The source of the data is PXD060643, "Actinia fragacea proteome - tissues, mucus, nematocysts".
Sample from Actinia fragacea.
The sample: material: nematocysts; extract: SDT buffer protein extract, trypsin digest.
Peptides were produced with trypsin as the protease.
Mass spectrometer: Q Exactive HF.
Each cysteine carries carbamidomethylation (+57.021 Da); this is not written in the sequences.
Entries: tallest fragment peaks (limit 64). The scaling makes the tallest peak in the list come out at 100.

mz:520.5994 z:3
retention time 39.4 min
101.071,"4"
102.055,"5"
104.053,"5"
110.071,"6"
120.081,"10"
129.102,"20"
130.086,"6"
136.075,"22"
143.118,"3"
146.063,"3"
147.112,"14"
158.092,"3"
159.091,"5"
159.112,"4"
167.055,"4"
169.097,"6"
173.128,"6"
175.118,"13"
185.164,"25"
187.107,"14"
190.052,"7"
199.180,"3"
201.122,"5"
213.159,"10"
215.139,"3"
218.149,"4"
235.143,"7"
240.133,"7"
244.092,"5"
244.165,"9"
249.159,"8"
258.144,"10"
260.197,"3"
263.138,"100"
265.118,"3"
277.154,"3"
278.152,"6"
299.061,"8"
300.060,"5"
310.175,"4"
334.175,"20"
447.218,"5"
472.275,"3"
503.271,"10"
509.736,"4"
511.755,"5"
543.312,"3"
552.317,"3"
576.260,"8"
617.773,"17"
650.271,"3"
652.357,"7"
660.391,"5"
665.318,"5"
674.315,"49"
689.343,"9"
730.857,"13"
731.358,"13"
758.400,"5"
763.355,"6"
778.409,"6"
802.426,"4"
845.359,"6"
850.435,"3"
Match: VILSERDEDAWAR (confidence 99%)
PTMs: none
Monoisotopic mass: 1558.7740 Da
Mass error: +1.5 ppm
Explained intensity: 28%
Bonds covered: 6 of 12
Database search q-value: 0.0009
Order not fixed by the main ion series: S4-E5, R6-D9, A10-A12
Peak annotations:
175.118: y1
503.271: y4
509.736: y8 2+
617.773: y10 2+
674.315: y11 2+
730.857: y12 2+
213.159: b2
158.092: y1-NH3
185.164: a2
102.055: Imm-E
159.091: Imm-W
731.358: y12 2+ isotope